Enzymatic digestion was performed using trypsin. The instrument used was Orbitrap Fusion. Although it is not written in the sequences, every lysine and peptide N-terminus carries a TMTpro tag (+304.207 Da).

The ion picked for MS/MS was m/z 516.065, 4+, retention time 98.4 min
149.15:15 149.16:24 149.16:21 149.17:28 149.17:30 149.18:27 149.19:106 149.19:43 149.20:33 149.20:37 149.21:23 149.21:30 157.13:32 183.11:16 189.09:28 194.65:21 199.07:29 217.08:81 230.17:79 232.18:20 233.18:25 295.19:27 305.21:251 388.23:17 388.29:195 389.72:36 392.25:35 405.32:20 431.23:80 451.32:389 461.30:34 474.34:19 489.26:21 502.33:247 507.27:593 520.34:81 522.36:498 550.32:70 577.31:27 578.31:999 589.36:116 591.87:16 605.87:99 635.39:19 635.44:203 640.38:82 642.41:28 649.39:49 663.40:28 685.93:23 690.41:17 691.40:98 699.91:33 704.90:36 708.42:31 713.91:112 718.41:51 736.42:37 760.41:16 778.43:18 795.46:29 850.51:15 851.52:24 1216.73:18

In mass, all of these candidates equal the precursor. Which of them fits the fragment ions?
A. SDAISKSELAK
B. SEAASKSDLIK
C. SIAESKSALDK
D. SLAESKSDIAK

Answer: A
The b and y ion matches total 14 for A, 2 for B, 2 for C and 5 for D.

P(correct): 99%
Fragment matches: 451.32 = y1; 522.36 = y2; 635.44 = y3; 851.52 = y5; 642.41 = y6(2+); 685.93 = y7(2+); 392.25 = b1; 507.27 = b2; 578.31 = b3; 691.40 = b4; 778.43 = b5; 605.87 = b6(2+); 649.39 = b7(2+); 713.91 = b8(2+); 489.26 = b2-18; 760.41 = b5-18; 640.38 = b7-18(2+); 704.90 = b8-18(2+); 550.32 = a3; 663.40 = a4; 189.09 = internal SE-28; 199.07 = internal SE-18; 217.08 = internal SE; 502.33 = internal SK-18; 520.34 = internal SK; 736.42 = internal SKSE; 305.21 = tag ion